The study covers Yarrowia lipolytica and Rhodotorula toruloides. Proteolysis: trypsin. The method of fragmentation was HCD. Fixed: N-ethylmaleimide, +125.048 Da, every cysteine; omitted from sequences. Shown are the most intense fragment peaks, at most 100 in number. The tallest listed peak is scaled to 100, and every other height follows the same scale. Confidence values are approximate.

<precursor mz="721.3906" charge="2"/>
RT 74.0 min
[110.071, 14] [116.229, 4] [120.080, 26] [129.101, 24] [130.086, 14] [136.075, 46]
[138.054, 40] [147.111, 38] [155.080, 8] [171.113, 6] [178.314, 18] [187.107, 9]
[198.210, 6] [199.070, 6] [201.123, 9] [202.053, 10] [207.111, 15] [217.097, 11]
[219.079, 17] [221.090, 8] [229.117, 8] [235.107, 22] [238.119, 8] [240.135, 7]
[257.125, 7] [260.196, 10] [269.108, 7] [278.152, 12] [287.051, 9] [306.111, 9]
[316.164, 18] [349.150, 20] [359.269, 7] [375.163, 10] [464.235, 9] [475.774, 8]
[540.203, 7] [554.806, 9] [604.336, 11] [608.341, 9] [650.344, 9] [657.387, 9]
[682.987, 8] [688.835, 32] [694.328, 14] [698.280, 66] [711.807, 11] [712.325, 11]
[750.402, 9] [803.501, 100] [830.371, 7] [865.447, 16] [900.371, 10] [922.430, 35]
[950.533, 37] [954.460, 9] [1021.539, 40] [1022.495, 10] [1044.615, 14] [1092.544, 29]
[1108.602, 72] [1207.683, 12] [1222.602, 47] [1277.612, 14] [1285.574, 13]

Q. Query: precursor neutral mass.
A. 1440.767 Da, where the mass equals 2 times (m/z − 1.00728).

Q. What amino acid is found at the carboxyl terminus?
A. Lysine, written K.

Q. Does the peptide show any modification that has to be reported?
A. Yes. The peptide carries the following: oxidation on M6.

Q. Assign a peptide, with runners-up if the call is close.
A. FSVSAM[+15.9949]PTFVVLK
Certainty: very strong

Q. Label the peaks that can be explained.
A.
147.111,y1
260.196,y2
359.269,y3
803.501,y7
950.533,y8
475.774,y8(2+)
1108.602,y10
554.806,y10(2+)
1207.683,y11
604.336,y11(2+)
235.107,b2
129.101,y1-18
130.086,y1-17
217.097,b2-18
316.164,b3-18
207.111,a2
306.111,int SAM[+15.9949]
120.080,immonium F